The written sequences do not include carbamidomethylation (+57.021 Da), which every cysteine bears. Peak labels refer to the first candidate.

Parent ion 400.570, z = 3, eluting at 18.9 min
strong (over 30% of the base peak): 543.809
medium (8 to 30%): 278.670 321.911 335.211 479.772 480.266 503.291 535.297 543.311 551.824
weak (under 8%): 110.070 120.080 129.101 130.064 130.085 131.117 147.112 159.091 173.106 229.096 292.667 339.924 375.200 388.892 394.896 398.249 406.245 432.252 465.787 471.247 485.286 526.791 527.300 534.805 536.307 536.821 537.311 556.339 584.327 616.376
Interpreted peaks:
ion	m/z
y1	147.11
y3	432.25
y4	503.29
y5	616.38
y8++	543.81
b3	398.25
b4	584.33
b4++	292.67
b8++	527.30
y1-H2O	129.10
y1-NH3	130.09
y4-H2O	485.29
y8-H2O++	534.81
y8-NH3++	535.30
precursor-NH3+++	394.90
QRW internal	471.25
immonium W	159.09
ID: IQRWLAERK
How sure: firm
Formula: C54H90N18O13; Explained intensity: 57%; Protein match: Ubiquitin conjugation factor E4 A (UBE4A, Q14139); Protein's organism: Homo sapiens

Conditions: Material from Homo sapiens was analysed. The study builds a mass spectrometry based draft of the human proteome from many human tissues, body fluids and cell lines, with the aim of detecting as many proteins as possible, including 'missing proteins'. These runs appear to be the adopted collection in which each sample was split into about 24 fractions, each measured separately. Proteins were digested with trypsin. Acquired with HCD fragmentation.